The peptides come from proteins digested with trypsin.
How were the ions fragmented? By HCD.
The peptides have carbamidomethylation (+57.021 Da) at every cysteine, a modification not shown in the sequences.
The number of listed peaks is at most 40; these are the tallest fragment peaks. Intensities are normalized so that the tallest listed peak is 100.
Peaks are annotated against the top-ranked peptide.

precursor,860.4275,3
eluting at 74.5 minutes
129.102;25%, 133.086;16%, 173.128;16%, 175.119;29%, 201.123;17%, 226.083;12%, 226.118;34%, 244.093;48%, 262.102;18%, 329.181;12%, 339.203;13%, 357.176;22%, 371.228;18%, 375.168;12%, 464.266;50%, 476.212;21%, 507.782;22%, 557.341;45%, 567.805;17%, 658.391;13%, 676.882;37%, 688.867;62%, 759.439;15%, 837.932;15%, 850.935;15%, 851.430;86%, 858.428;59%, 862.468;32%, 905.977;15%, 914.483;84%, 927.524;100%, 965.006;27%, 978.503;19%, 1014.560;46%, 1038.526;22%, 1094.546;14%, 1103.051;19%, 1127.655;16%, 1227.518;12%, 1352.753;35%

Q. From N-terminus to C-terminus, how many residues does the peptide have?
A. 24 residues.

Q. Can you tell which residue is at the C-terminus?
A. K (lysine).

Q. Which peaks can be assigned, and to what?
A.
y1-H2O 129.102
internal SL-CO 173.128
internal SL 201.123
internal PQ 226.118
b3-H2O 244.093
b3 262.102
internal QLS 329.181
internal PQL 339.203
b4-H2O 357.176
internal PYN 375.168
y9(2+) 464.266
internal TPYN 476.212
y10(2+) 507.782
y5 557.341
y6 658.391
y13(2+) 676.882
y7 759.439
y17-NH3(2+) 905.977
y17(2+) 914.483
y9 927.524
y18(2+) 965.006
y10 1014.560
y19(2+) 1038.526
y20-NH3(2+) 1094.546
y20(2+) 1103.051
y11 1127.655
b11 1227.518
y13 1352.753

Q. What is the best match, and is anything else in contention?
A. SSSLEM(+15.99)TPYNTPQLSPATTPANKK
Certainty: 99%

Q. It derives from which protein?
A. GTPase-activating protein and VPS9 domain-containing protein 1 (GAPVD1, Q14C86), residues 452 to 475.

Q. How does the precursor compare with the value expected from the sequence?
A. Calculation gives m/z 860.4268, hence an error of +0.8 ppm.